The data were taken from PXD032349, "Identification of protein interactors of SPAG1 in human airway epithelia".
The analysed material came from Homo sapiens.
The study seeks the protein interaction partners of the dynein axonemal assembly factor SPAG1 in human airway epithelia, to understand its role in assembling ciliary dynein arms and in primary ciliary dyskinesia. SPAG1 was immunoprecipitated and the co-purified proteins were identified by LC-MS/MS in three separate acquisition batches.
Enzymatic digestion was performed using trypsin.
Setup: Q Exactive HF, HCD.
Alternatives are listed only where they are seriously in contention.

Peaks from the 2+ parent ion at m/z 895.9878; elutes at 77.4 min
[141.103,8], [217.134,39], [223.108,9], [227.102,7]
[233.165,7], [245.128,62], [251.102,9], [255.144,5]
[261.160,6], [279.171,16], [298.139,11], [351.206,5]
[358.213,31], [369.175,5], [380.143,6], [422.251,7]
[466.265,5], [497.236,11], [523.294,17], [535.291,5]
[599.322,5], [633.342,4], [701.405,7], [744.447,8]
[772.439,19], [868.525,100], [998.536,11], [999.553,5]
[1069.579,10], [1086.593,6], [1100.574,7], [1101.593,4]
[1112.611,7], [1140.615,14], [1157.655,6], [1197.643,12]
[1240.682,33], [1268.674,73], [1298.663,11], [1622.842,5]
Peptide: APPRPGPVPEAAQPFLF (confidence 99%)
Modified residues: none
Molecular formula: C86H127N21O21
Mass error: +5.3 ppm
Intensity explained: 51%
Bonds covered: 8 of 16
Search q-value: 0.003
Protein match: Myosin-14 (MYH14, Q7Z406)
Location: 13-29
Protein's organism: Homo sapiens
Precursor neutral mass: 1789.961 Da
Cleavage: one end was not made by the enzyme
Fragment assignments: y(2)+ = 279.171, y(4)+ = 523.294, y(15)+ = 1622.842, b(4)+ = 422.251, b(8)+ = 772.439, b(10)+ = 998.536, b(11)+ = 1069.579, b(11)++ = 535.291, b(12)+ = 1140.615, b(13)+ = 1268.674, y(2)-H2O+ = 261.160, y(10)-H2O+ = 1100.574, y(11)-H2O+ = 1197.643, a(2)+ = 141.103, a(8)+ = 744.447, a(13)+ = 1240.682, int PEA = 298.139, int PGPV = 351.206, int PFL = 358.213, int PEAA = 369.175, int PEAAQ = 497.236